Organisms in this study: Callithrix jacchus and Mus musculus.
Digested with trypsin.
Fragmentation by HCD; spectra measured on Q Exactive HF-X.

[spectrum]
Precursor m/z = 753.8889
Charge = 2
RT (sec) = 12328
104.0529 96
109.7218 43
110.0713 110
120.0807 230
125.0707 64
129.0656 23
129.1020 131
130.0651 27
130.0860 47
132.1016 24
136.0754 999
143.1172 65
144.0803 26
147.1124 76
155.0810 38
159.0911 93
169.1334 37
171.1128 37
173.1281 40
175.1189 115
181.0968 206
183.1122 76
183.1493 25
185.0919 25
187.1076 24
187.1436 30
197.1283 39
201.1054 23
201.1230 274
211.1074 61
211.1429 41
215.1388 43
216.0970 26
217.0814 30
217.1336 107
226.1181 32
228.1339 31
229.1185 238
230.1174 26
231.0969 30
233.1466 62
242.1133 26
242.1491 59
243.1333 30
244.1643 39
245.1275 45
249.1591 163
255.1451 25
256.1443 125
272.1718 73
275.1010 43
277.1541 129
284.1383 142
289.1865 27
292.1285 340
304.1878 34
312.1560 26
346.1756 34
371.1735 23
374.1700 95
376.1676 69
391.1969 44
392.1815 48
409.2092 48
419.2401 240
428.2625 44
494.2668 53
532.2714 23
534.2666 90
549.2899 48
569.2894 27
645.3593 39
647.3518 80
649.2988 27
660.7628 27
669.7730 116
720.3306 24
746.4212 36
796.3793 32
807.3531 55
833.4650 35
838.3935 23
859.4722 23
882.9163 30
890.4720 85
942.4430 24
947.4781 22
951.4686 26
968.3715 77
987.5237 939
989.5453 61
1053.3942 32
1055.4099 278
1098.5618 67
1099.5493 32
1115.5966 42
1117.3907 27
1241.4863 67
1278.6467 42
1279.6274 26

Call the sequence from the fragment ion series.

Converting the precursor at m/z 753.8889 (2+) to neutral mass gives 1505.763 Da.

y ions in order from the C-terminus, measured from water plus a proton (19.018):
y1 175.1189: +156.1011 = R
y2 272.1718: +97.0529 = P
y3 419.2401: +147.0683 = F
y4 534.2666: +115.0265 = D
y5 647.3518: +113.0852 = L/I
y6 746.4212: +99.0694 = V
y8 890.4720: +144.0508 = possibly G + S (order not shown)
y9 987.5237: +97.0517 = P
y11 1278.6467: +291.1230 = possibly Q + Y (order not shown)
MH+ - last y ion: 228.12 = possibly D + L/I, or E + V (order not shown)

b series (read from the N-terminus; start 1.007, a proton):
b2 229.1185: +228.1112 = possibly D + L/I, or E + V, or M + P (order not shown)
b3 392.1815: +163.0630 = Y

Across the two ladders, b 392.1815 to the complement of y 987.5237: 128.07 = Q

These singly charged ions give only part of the sequence: <gap 228.1112>YQP<gap 144.0508>VLDFPR. Leu and Ile weigh the same, so both are written L.

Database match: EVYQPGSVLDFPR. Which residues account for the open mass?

EV weighs 228.111, for the gap of 228.1112.
GS weighs 144.053, for the gap of 144.0508.
Peptide mass: 1505.751 Da (calculated).

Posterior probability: 90%
Peak assignments: 175.1189 = y1, 272.1718 = y2, 419.2401 = y3, 534.2666 = y4, 647.3518 = y5, 746.4212 = y6, 890.4720 = y8, 987.5237 = y9, 494.2668 = y9(2+), 1278.6467 = y11, 229.1185 = b2, 392.1815 = b3, 255.1451 = y2-17, 1098.5618 = y10-17, 549.2899 = y10-18(2+), 211.1074 = b2-18, 374.1700 = b3-18, 201.1230 = a2, 155.0810 = internal-PG, 187.1076 = internal-SV, 217.1336 = internal-FP-28, 226.1181 = internal-QP, 242.1133 = internal-PGS, 245.1275 = internal-FP, 292.1285 = internal-YQ, 391.1969 = internal-VYQ, 569.2894 = internal-PGSVLD, 120.0807 = immonium F, 136.0754 = immonium Y